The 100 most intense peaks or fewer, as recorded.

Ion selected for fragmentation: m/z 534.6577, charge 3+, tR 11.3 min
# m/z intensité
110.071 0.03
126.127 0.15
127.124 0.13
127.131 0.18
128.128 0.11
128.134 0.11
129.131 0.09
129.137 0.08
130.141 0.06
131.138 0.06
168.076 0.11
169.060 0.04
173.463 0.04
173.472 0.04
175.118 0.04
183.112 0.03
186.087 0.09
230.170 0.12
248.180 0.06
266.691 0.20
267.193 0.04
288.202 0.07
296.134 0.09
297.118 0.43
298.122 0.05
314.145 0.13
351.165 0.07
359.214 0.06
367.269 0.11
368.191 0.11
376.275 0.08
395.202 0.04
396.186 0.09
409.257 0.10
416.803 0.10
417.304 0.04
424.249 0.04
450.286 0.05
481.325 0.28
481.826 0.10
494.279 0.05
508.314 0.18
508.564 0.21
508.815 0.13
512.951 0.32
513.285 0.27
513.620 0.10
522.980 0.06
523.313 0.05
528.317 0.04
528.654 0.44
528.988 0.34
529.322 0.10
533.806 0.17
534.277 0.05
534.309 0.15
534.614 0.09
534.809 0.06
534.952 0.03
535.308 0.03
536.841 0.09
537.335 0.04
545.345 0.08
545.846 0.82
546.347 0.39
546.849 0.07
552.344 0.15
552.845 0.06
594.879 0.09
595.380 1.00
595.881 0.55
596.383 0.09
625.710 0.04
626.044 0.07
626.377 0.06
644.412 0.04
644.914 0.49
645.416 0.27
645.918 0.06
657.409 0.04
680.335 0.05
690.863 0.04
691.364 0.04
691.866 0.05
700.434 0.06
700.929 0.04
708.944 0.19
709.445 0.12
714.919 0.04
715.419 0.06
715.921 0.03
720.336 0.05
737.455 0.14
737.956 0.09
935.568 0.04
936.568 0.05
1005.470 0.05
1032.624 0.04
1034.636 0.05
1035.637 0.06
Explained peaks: 376.275 = y1 +K[+229.1629], 367.269 = y2++ +K[+229.1629], 416.803 = y3++ +V, 481.325 = y4++ +E, 545.846 = y5++ +E, 595.380 = y6++ +V, 644.914 = y7++ +V, 708.944 = y8++ +Q, 737.455 = y9++ +G, 186.087 = b2 +QG, 314.145 = b3 +Q, 536.841 = y5-H2O++, 537.335 = y5-NH3++, 700.434 = y8-NH3++, 168.076 = b2-H2O, 169.060 = b2-NH3, 296.134 = b3-H2O, 297.118 = b3-NH3, 395.202 = b4-H2O, 396.186 = b4-NH3, 528.654 = precursor-H2O+++, 715.419 = int(EEVK[+229.1629]), 230.170 = cleaved tag, 126.127 = reporter, 127.124 = reporter, 127.131 = reporter, 128.128 = reporter, 128.134 = reporter, 129.131 = reporter, 129.137 = reporter, 130.141 = reporter, 131.138 = reporter, 298.122 = b3-NH3 M+1, 417.304 = y3++ M+1, 481.826 = y4++ M+1, 528.988 = precursor-H2O+++ M+1, 529.322 = precursor-H2O+++ M+2, 546.347 = y5++ M+1, 546.849 = y5++ M+2, 595.881 = y6++ M+1, 596.383 = y6++ M+2, 645.416 = y7++ M+1, 645.918 = y7++ M+2, 700.929 = y8-NH3++ M+1, 709.445 = y8++ M+1, 737.956 = y9++ M+1
Likeliest peptide: QGQVVEEVK[+229.1629]K[+229.1629]
Assignment confidence: firm
Also possible: none found
Mods: a TMT 6/10/11-plex tag on K9 and a TMT 6/10/11-plex tag on K10
Molecular formula: C65[13C]8H126N16[15N]2O21
Precursor error: -2.6 ppm
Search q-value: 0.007
Protein's organism: Chaetomium thermophilum
Neutral mass: 1600.951 Da

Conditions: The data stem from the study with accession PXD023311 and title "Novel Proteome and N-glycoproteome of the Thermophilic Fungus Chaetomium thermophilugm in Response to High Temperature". Organism(s): Thermochaetoides thermophila. Sample conditions: strain: CGMCC 3.17990; material: mycelium; medium: CCM medium; time: 3 days growth; temperature: 30, 50 and 55 °C mixed in one TMT set; fraction: 8. Protease used: trypsin. The mass spectrometer used was Q Exactive Plus, with HCD as the fragmentation method.